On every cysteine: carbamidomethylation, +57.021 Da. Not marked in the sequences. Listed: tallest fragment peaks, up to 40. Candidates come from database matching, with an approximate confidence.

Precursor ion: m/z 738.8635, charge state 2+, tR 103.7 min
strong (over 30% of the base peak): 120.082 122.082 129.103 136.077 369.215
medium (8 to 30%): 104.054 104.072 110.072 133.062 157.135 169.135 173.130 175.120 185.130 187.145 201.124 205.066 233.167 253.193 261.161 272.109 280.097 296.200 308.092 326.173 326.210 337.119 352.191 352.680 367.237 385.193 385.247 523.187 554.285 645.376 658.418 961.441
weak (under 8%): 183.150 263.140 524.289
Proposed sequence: IAMSIPIDIDAGM[Oxidation]N, probability 90%
Formula: C62H105N15O22S2; Monoisotopic mass: 1475.7000 Da; Error: +8.4 ppm; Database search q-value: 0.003; From protein: Putative vitellogenin-1 (A0A4D5RFE2); Protein positions: 499-512; Organism: Ixodes scapularis; Order not shown by the fragments: I1-A2, M3-I5, P6-I9, D10-A11
Fragment ions: 133.062 y1 | 280.097 y2 | 337.119 y3 | 523.187 y5 | 961.441 y9 | 185.130 b2 | 385.193 b4-H2O | 157.135 a2 | 104.054 Imm-M

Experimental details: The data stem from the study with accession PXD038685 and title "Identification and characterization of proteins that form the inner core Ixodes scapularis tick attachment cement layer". The study covers Ixodes scapularis and Oryctolagus cuniculus. The sample: extract: urea protein extract, trypsin digest. enzyme=trypsin. Spectra from Q Exactive HF.